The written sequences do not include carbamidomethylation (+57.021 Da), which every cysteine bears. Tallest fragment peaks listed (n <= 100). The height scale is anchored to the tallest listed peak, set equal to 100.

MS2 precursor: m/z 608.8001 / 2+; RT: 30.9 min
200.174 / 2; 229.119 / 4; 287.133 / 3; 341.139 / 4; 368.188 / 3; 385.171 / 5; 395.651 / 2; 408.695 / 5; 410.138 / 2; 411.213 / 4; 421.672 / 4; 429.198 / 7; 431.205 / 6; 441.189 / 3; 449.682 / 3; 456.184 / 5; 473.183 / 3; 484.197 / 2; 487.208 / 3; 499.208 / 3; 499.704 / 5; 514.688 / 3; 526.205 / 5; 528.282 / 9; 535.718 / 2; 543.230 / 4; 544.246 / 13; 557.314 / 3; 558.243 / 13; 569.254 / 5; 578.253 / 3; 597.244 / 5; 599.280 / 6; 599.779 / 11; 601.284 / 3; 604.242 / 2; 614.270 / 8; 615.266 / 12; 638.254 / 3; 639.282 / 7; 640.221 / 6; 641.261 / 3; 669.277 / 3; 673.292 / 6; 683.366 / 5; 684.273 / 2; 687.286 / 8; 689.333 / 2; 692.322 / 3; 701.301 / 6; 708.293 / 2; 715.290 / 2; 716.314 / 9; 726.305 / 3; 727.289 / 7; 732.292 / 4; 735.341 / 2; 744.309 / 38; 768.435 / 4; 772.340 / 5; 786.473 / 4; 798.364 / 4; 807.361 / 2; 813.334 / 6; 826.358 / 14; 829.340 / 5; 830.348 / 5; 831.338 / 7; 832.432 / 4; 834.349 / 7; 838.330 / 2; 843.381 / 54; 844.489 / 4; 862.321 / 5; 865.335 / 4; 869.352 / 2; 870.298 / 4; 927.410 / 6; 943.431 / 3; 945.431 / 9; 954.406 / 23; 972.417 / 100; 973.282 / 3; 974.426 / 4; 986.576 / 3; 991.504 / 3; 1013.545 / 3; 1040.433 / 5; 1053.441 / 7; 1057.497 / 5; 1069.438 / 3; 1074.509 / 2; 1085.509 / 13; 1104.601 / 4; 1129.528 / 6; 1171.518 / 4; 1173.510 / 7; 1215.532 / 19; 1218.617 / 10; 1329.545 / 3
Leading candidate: AAESAQGEVEIL - confident
PTMs: none
Theoretical neutral mass: 1215.5983 Da
Precursor mass error: -10.4 ppm
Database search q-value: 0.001
Organism: Periconia digitata
Observed mass: 1215.586 Da
Peak assignments: 1074.509 is y10; 558.243 is b6; 615.266 is b7 +G; 744.309 is b8 +E; 843.381 is b9 +V; 972.417 is b10 +E; 1085.509 is b11 +I; 1057.497 is y10-NH3; 341.139 is b4-H2O; 726.305 is b8-H2O; 727.289 is b8-NH3; 826.358 is b9-NH3; 954.406 is b10-H2O; 716.314 is a8; 287.133 is int SAQ

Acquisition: Sample: Periconia digitata. Sample details: strain: Y3 (CNCM I-4278); material: mycelium. The peptides result from digestion with trypsin. The instrument in this experiment was timsTOF Pro.